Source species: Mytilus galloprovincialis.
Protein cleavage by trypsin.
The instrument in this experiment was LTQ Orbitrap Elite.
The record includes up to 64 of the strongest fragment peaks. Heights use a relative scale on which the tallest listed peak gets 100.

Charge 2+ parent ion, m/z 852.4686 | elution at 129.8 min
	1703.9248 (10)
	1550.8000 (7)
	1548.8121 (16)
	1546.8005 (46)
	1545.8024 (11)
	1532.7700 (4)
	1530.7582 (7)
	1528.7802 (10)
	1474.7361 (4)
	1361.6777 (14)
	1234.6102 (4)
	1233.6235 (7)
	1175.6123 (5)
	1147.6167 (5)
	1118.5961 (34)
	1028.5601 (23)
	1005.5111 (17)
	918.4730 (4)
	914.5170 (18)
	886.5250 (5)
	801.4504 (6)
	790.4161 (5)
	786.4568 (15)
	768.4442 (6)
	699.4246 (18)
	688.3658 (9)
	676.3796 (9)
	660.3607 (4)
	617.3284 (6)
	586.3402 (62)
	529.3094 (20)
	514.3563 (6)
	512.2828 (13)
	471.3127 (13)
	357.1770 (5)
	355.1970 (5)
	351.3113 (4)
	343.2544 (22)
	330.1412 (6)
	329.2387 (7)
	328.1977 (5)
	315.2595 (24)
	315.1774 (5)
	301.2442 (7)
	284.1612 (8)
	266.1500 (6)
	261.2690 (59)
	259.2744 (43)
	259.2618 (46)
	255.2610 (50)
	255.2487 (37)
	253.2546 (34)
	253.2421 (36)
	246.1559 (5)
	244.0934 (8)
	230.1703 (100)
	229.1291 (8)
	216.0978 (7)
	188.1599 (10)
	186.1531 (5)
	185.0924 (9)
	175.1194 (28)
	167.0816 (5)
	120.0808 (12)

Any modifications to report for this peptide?
Yes. Modification list: a TMT 6/10/11-plex tag on the N-terminus.

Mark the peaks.
175.12 -> y1 +R, 246.16 -> y2 +A, 529.31 -> y5 +PSV, 676.38 -> y6 +F, 790.42 -> y7 +N, 918.47 -> y8 +Q, 1005.51 -> y9 +S, 1118.60 -> y10 +I, 1233.62 -> y11 +D, 1361.68 -> y12 +Q, 343.25 -> b1 +(+229.16)-L, 471.31 -> b2 +Q, 586.34 -> b3 +D, 699.42 -> b4 +I, 786.46 -> b5 +S, 914.52 -> b6 +Q, 1028.56 -> b7 +N, 229.13 -> y2-NH3, 328.20 -> y3-NH3, 512.28 -> y5-NH3, 768.44 -> b5-H2O, 315.26 -> a1, 886.53 -> a6, 1703.92 -> prec, 266.15 -> int PSV-H2O, 284.16 -> int PSV, 330.14 -> int SQN, 355.20 -> int PSVA, 357.18 -> int QDI, 120.08 -> Imm-F, 230.17 -> cleaved tag

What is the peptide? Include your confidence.
1) (+229.16)-LQDISQNFPSVAR, 99%

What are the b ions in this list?
b1, b2, b3, b4, b5, b6 and b7.

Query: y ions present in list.
y1, y2, y5, y6, y7, y8, y9, y10, y11 and y12.

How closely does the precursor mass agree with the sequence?
The calculated m/z is 852.4675, so the error is +1.2 ppm.